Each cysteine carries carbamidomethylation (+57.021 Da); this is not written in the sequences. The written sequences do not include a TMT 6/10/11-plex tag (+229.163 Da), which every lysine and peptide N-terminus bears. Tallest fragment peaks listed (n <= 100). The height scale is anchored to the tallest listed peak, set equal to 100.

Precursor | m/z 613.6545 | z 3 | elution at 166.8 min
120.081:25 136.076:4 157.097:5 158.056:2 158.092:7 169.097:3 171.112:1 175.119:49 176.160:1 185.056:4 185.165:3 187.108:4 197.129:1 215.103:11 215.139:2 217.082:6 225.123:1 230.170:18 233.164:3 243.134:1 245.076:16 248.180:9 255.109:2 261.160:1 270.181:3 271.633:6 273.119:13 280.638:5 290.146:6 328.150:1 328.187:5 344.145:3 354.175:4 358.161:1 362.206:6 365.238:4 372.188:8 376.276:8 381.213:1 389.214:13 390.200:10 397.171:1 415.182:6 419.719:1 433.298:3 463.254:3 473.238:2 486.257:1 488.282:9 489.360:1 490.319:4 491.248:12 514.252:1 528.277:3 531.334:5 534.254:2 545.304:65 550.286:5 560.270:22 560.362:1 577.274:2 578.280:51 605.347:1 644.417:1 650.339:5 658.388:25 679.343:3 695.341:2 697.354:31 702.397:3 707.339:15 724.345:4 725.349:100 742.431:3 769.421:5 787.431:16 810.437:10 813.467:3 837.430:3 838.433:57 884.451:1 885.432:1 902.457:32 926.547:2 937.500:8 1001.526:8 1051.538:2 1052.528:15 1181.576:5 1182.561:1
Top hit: CTSFLVDELGVVDR
Certainty: high, 99%
Chemical formula: C77[13C]4H132N19[15N]O26S | Theoretical neutral mass: 1837.9447 Da | Precursor error: -1.6 ppm | Explained intensity: 86% | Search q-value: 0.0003 | Protein match: Mitofusin-2 (MFN2, O95140) | Species: Homo sapiens | Measured neutral mass: 1837.942 Da | Residues the ladder does not order: none
Peak assignments:
mz,ion
725.349,b4
545.304,y5
838.433,b5
578.280,b3
175.119,y1
902.457,y8
697.354,a4
120.081,immonium F
658.388,y6
560.270,b3-H2O
230.170,cleaved tag
787.431,y7
245.076,internal DE
707.339,b4-H2O
1052.528,b7
273.119,y2-NH3
389.214,y3
491.248,b2
215.103,internal VD
390.200,b1
810.437,a5
488.282,y4
372.188,y3-NH3
1001.526,y9
937.500,b6
158.092,y1-NH3
362.206,a1
290.146,y2
415.182,internal DELG
217.082,internal DE-CO
550.286,a3
769.421,y7-H2O
1181.576,b8
157.097,internal GV
328.187,internal LVD
187.108,internal VD-CO
233.164,internal FL-CO
270.181,internal LGV
463.254,a2
528.277,y5-NH3
344.145,internal VDE
215.139,internal EL-CO
473.238,b2-H2O
225.123,internal EL-H2O
885.432,y8-NH3
884.451,y8-H2O
261.160,internal FL
358.161,internal DEL
243.134,internal EL
171.112,internal LG

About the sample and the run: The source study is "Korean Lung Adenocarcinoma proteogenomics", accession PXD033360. The biological source of the sample is Homo sapiens. The sample: material: lung tissue; clinical group: never-smoker lung adenocarcinoma without EGFR or ALK alteration; extract: tryptic peptides, high-pH reversed-phase fraction, global proteome; fraction: 11. Digestion: trypsin. Instrument: Q Exactive (fragmentation by HCD).